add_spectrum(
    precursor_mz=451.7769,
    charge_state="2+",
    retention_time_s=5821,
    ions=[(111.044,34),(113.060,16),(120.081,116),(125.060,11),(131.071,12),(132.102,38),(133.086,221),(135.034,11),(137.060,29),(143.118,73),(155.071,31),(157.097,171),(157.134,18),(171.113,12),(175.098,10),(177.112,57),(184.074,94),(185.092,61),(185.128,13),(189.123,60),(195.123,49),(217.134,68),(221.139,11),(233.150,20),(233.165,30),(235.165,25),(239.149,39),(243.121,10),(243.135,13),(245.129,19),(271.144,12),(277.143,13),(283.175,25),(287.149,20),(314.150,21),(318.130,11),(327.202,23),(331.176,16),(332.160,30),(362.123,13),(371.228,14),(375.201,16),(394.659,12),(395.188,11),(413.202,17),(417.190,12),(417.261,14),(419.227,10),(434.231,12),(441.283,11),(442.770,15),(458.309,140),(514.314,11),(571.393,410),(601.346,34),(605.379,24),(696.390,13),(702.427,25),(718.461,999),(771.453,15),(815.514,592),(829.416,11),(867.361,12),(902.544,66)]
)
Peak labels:
| m/z | ion |
|---|---|
| 132.102 | y1 |
| 189.123 | y2 |
| 458.309 | y4 |
| 571.393 | y5 |
| 718.461 | y6 |
| 815.514 | y7 |
| 185.092 | b2 |
| 332.160 | b3 |
| 601.346 | b5 |
| 771.453 | b7 |
| 171.113 | y2-H2O |
| 441.283 | y4-NH3 |
| 314.150 | b3-H2O |
| 157.097 | a2 |
| 442.770 | parent-H2O++ |
| 902.544 | parent |
| 217.134 | int(PF-CO) |
| 245.129 | int(PF) |
| 417.261 | int(FLR) |
| 514.314 | int(PFLR) |
| 120.081 | imm(F) |
Leading candidate: SPFLRIGL - almost certain
Molecular formula: C43H71N11O10; Precursor mass error: +0.8 ppm; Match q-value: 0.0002; Protein match: Protein kinase C theta type (PRKCQ, Q04759); Residues: 2-9; Residues whose order the peaks leave open: none

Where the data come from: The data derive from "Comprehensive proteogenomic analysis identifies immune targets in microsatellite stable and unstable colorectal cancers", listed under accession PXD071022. Species: Homo sapiens. There was no protease digestion in this experiment. The peptides were measured on Orbitrap Ascend.